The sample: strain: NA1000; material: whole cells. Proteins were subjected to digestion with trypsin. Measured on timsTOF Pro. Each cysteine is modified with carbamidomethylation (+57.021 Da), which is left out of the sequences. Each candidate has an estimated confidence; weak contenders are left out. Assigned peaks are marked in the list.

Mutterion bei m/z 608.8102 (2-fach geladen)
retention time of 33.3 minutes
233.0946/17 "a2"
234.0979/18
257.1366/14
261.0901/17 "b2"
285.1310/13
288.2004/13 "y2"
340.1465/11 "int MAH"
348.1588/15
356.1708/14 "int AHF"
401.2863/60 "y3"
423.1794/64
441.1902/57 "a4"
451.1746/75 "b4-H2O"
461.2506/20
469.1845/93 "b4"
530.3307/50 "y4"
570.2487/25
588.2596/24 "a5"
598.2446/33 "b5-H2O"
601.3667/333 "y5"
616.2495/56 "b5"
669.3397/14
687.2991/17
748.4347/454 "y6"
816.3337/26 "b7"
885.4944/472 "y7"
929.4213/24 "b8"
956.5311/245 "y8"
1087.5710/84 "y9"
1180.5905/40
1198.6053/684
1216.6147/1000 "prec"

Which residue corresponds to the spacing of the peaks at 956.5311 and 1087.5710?
The separation is 131.0399, consistent with methionine (M) at residue mass 131.0405.

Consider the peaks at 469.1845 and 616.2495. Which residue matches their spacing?
The gap comes to 147.0650. The residue that fits is phenylalanine (F), residue mass 147.0684.

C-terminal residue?
It is arginine (R).

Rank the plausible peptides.
EMAHFAEIIR (confidence 99%)

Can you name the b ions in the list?
b2, b4, b5, b7 and b8.

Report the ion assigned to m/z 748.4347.
The peak at m/z 748.4347 is assigned to y6, which represents the last 6 residues (FAEIIR), charge 1+.